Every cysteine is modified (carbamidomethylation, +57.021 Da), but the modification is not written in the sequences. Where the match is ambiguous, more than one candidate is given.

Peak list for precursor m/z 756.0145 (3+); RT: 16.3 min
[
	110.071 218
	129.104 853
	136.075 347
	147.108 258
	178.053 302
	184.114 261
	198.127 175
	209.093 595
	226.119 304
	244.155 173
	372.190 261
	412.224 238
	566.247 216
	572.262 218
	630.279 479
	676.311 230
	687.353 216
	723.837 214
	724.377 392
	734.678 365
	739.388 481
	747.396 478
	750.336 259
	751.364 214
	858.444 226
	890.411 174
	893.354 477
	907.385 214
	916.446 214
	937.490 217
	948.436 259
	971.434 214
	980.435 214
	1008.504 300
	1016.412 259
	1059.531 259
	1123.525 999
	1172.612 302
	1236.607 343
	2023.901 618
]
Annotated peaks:
| m/z | ion |
|---|---|
| 1123.525 | y10 |
| 129.104 | y1-H2O |
| 2023.901 | y17 |
| 893.354 | b7 |
| 734.678 | precursor-CH4SO+++ |
| 136.075 | imm Y |
| 1236.607 | y11 |
| 226.119 | b2-NH3 |
| 1172.612 | y11-CH4SO |
| 1008.504 | y9 |
| 372.190 | b3 |
| 750.336 | precursor-NH3+++ |
| 1059.531 | y10-CH4SO |
| 572.262 | b9++ |
| 110.071 | imm H |
| 687.353 | y12++ |
| 890.411 | y15++ |
Proposed sequence: NKEDQYDHLDAADM(ox)TKVEK (prob. 90%)
Modified residues: oxidation on M14; Formula: C94H148N26O37S; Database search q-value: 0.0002

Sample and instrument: The study's record names Homo sapiens and Trypanosoma cruzi cruzi. Peptides were generated by digestion with trypsin. Source instrument: TripleTOF 6600.